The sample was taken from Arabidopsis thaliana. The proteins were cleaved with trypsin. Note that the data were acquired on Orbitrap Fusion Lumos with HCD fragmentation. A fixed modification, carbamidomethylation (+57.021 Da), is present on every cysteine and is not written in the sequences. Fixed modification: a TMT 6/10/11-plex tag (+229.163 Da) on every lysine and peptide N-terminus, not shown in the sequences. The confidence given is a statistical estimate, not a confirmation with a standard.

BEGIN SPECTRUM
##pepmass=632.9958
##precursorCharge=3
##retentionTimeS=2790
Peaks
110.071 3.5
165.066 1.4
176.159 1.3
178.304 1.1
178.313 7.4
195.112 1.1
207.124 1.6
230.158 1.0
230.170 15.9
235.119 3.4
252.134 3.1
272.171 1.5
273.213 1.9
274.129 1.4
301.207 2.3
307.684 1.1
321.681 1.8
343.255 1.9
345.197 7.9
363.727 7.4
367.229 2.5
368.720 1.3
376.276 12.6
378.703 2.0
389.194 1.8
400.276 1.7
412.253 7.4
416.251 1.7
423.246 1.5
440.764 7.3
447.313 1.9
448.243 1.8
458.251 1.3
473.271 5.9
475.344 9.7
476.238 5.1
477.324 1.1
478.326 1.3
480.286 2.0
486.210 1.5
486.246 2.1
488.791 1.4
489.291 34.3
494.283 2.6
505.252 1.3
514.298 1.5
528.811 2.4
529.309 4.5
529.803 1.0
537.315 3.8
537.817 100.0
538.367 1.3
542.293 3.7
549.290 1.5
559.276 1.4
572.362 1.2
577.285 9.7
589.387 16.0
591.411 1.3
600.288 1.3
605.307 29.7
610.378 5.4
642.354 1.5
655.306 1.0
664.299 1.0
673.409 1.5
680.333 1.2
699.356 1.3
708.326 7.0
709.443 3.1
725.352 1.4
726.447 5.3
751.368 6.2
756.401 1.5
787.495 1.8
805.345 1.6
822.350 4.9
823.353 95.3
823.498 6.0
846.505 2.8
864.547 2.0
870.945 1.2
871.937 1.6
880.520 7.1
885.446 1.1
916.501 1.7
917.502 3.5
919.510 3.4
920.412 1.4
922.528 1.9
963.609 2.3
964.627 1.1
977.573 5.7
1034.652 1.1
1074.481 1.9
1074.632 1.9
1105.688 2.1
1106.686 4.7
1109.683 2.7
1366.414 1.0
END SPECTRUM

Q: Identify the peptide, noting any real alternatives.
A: DMTMDPPGPHNVK, very strong

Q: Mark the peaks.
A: H immonium = 110.071, internal-PP = 195.112, internal-PH-28 = 207.124, intact tag = 230.170, internal-PH = 235.119, internal-PPG = 252.134, b1 = 345.197, y4^2 = 363.727, y1 = 376.276, internal-PGPH = 389.194, y5^2 = 412.253, y6^2 = 440.764, a2 = 448.243, y2 = 475.344, b2 = 476.238, internal-PPGPH = 486.246, y7^2 = 489.291, y8^2 = 537.817, a3 = 549.290, b3-18 = 559.276, y3-17 = 572.362, b3 = 577.285, y3 = 589.387, internal-PPGPHN = 600.288, a4 = 680.333, b4 = 708.326, y4 = 726.447, b5-18 = 805.345, b5 = 823.353, y5 = 823.498, y6 = 880.520, b6 = 920.412, y7 = 977.573, b8 = 1074.481, y8 = 1074.632

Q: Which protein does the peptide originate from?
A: Aconitate hydratase 3, mitochondrial (ACO3, Q9SIB9), residues 747 to 759; it is shared, with other genes numbering 2.

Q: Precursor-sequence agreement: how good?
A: The m/z calculates to 632.9953, so the error is +0.9 ppm.